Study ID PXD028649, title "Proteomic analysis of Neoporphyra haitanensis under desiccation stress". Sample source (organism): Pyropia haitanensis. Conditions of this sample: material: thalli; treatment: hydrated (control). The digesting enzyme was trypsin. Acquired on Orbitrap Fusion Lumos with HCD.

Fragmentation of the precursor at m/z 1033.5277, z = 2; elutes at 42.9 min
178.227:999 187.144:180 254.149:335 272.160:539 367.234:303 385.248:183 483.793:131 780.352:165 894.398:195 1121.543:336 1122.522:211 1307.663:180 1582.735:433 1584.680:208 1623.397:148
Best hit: GITLVSTSSVNLNNQEFDK, highly likely, 90%
Chemical formula: C88H144N24O33
Monoisotopic mass: 2065.0328 Da
Share of listed intensity explained: 47%
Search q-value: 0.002
From protein: Large ribosomal subunit protein uL18c (rpl18, M9PRS6)
Residues: 48-66
Observed mass: 2065.041 Da
Residues the ladder does not order: G1-T3, S6-L12, N14-K19
Peak assignments: 272.160 = b3, 1582.735 = y14, 254.149 = b3-H2O, 367.234 = b4-H2O, 894.398 = y7, 385.248 = b4, 780.352 = y6